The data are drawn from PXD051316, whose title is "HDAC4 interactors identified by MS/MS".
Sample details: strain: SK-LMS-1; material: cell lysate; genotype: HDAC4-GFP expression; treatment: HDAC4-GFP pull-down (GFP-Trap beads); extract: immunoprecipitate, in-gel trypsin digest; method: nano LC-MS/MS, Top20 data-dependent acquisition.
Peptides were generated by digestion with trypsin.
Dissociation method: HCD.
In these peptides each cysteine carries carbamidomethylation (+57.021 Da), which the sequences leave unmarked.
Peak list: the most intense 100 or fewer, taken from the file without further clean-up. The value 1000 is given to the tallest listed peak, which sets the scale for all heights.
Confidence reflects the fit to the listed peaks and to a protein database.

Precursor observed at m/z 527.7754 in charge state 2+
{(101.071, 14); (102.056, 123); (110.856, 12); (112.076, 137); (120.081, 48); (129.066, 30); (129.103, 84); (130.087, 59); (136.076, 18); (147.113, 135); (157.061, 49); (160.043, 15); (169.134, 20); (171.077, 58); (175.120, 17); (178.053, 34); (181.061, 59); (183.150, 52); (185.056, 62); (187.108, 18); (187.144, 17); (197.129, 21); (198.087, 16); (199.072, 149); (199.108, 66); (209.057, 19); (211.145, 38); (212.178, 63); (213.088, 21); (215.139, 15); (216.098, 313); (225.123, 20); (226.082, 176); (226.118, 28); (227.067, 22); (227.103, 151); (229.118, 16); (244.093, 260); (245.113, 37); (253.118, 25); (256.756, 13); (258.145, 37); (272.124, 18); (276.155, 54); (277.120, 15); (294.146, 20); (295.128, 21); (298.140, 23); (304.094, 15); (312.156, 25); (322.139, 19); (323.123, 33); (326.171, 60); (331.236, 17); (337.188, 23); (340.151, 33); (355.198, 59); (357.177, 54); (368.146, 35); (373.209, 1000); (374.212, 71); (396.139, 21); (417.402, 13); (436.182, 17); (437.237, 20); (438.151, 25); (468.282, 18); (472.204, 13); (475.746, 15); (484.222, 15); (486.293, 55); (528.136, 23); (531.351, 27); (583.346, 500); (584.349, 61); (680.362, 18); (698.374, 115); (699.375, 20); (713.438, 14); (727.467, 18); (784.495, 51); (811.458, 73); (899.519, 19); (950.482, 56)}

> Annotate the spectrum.
102.06 (imm(E)), 129.10 (y1-H2O), 130.09 (y1-NH3), 147.11 (y1), 183.15 (internal PL-CO), 199.11 (internal PE-CO), 211.15 (internal PL), 213.09 (internal DP), 216.10 (a2), 226.08 (b2-H2O), 227.07 (b2-NH3), 227.10 (internal PE), 229.12 (internal LD), 244.09 (b2), 258.15 (y2-H2O), 276.16 (y2), 326.17 (internal LDP), 340.15 (b3-NH3), 355.20 (y3-H2O), 357.18 (b3), 373.21 (y3), 374.21 (y3 isotope), 437.24 (internal PLPE), 468.28 (y4-H2O), 472.20 (b4), 486.29 (y4), 583.35 (y5), 584.35 (y5 isotope), 680.36 (y6-H2O), 698.37 (y6), 699.38 (y6 isotope), 811.46 (y7)

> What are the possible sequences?
1. NELDPLPEK: 99%

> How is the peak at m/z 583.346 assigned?
The ion observed at m/z 583.346 is y5. It represents the last 5 residues (PLPEK), charge 1+.